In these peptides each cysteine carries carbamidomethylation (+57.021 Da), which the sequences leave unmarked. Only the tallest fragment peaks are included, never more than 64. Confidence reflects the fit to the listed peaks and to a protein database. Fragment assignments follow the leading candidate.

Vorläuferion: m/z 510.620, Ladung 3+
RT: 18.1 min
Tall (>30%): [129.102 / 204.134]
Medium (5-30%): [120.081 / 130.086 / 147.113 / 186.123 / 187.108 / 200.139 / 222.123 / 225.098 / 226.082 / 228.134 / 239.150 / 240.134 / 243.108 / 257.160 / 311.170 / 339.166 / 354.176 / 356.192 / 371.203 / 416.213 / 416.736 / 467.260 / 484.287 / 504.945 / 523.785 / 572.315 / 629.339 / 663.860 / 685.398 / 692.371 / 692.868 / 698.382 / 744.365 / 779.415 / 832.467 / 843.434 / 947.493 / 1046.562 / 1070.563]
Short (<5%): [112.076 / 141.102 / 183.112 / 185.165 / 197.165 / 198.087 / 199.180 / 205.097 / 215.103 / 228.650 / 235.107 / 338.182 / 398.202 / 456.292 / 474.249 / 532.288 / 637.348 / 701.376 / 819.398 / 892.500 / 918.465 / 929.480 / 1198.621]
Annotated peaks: 147.113 y1 +K | 204.134 y2 +G | 416.213 y4 +PD | 572.315 y5 +R | 685.398 y6 +L | 832.467 y7 +F | 416.736 y7 2+ | 947.493 y8 +D | 474.249 y8 2+ | 1046.562 y9 +V | 523.785 y9 2+ | 637.348 y11 2+ +NI | 701.376 y12 2+ +Q | 257.160 b2 +KQ | 371.203 b3 +N | 484.287 b4 +I | 698.382 b6 +VD | 663.860 b11 2+ | 692.371 b12 2+ +G | 129.102 y1-H2O | 130.086 y1-NH3 | 186.123 y2-H2O | 187.108 y2-NH3 | 398.202 y4-H2O | 929.480 y8-H2O | 692.868 y12-NH3 2+ | 239.150 b2-H2O | 240.134 b2-NH3 | 120.081 b2-H2O 2+ | 354.176 b3-NH3 | 467.260 b4-NH3 | 456.292 a4 | 504.945 p-NH3 3+ | 200.139 internal NI-CO | 215.103 internal VD | 228.134 internal NI | 243.108 internal QN | 356.192 internal QNI | 532.288 internal DFLR
Likeliest peptide: KQNIVDFLRPDGK [99%]
Modified residues: none
Molecular formula: C68H112N20O20
Theoretical neutral mass: 1528.8362 Da
Intensity explained: 78%
Cleavages seen: 11 of 12
Protein's organism: Coprothermobacter proteolyticus
Precursor neutral mass: 1528.838 Da
Residues whose order the peaks leave open: P10-D11

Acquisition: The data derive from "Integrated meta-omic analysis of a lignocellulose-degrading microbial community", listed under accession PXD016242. Sample details: organism: SEM1b microbial consortium (Ruminiclostridium thermocellum, Coprothermobacter proteolyticus, Methanothermobacter thermautotrophicus and others); material: cells from culture; medium: spruce cellulose medium; time: 13 h. Digestion enzyme: trypsin. Run on Q Exactive, fragmented with HCD.